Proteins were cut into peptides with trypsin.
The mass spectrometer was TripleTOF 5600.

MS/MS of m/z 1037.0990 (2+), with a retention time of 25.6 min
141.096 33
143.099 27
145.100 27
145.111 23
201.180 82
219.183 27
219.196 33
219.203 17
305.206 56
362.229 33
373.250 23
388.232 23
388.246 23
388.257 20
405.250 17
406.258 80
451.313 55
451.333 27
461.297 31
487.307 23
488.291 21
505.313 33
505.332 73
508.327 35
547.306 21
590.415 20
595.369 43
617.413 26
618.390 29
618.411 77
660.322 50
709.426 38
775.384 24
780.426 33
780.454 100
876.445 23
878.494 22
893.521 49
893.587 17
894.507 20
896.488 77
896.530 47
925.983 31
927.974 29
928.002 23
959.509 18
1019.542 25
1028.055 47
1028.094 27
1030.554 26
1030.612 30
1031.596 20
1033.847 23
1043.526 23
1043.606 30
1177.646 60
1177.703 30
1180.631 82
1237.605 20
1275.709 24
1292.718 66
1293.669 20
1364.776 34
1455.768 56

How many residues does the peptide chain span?
Residues: 13.

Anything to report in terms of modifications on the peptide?
The answer is yes: an iTRAQ 8-plex tag on the N-terminus and an iTRAQ 8-plex tag on K13.

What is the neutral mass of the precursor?
The neutral mass is 2072.183 Da, from (m/z − 1.00728) × 2.

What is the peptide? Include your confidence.
  (+304.21)-TVLYDFHIANSGK(+304.21), confident, 99%

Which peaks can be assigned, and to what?
b1	406.258
y1	451.313
b2	505.332
a3	590.415
y3	595.369
b3	618.411
y4	709.426
y5	780.454
b5-18	878.494
y6	893.521
b5	896.488
prec-18^2	1028.094
y7	1030.612
y8	1177.646
b7	1180.631
b8-18	1275.709
b9	1364.776
y10	1455.768

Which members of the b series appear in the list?
b1, b2, b3, b5, b7 and b9.

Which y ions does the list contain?
y1, y3, y4, y5, y6, y7, y8 and y10.

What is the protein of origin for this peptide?
Aminomethyltransferase (Ahy_A04g021200, A0A445DJP1), residues 38 to 50 (other genes whose proteins hold it: 1).

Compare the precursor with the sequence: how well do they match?
With a calculated m/z of 1037.0831, the error comes to +15.4 ppm.